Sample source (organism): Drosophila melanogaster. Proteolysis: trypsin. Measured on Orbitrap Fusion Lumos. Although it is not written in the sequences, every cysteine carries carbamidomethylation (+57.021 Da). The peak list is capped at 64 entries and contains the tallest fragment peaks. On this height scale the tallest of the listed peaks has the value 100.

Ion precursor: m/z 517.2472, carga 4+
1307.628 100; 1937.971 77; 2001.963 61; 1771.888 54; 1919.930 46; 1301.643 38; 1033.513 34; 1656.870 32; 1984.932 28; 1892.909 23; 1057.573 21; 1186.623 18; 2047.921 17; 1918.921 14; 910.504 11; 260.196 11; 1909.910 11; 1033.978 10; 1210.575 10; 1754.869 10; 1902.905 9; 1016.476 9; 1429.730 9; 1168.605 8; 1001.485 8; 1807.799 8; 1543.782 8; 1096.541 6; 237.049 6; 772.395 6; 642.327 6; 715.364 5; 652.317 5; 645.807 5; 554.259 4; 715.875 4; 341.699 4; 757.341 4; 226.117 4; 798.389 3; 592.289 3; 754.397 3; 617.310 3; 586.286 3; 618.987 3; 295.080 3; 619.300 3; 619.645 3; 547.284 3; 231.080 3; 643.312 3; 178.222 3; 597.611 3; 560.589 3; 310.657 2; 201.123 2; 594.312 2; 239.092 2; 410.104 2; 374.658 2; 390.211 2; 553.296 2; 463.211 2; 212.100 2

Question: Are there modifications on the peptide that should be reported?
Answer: The answer is yes: oxidation on M1 and oxidation on M2.

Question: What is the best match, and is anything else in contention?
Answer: M[Oxidation]M[Oxidation]DLNKDEFIDRHELK
Reliability: 0.99
Other contenders: nothing close

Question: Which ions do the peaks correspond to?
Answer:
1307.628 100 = ?; 1937.971 77 = ?; 2001.963 61 = ?; 1771.888 54 = y14; 1919.930 46 = ?; 1301.643 38 = y10; 1033.513 34 = ?; 1656.870 32 = y13; 1984.932 28 = ?; 1892.909 23 = ?; 1057.573 21 = y8; 1186.623 18 = y9; 2047.921 17 = ?; 1918.921 14 = y15; 910.504 11 = y7; 260.196 11 = y2; 1909.910 11 = ?; 1033.978 10 = ?; 1210.575 10 = ?; 1754.869 10 = y14-NH3; 1902.905 9 = ?; 1016.476 9 = ?; 1429.730 9 = y11; 1168.605 8 = y9-H2O; 1001.485 8 = ?; 1807.799 8 = ?; 1543.782 8 = y12; 1096.541 6 = ?; 237.049 6 = ?; 772.395 6 = y12 2+; 642.327 6 = y10-H2O 2+; 715.364 5 = y11 2+; 652.317 5 = ?; 645.807 5 = ?; 554.259 4 = ?; 715.875 4 = ?; 341.699 4 = y5 2+; 757.341 4 = ?; 226.117 4 = ?; 798.389 3 = ?; 592.289 3 = ?; 754.397 3 = ?; 617.310 3 = ?; 586.286 3 = ?; 618.987 3 = ?; 295.080 3 = b2; 619.300 3 = ?; 619.645 3 = ?; 547.284 3 = ?; 231.080 3 = b2-CH4SO; 643.312 3 = ?; 178.222 3 = ?; 597.611 3 = ?; 560.589 3 = ?; 310.657 2 = ?; 201.123 2 = ?; 594.312 2 = ?; 239.092 2 = ?; 410.104 2 = b3; 374.658 2 = b6-NH3 2+; 390.211 2 = y6-H2O 2+; 553.296 2 = ?; 463.211 2 = ?; 212.100 2 = ?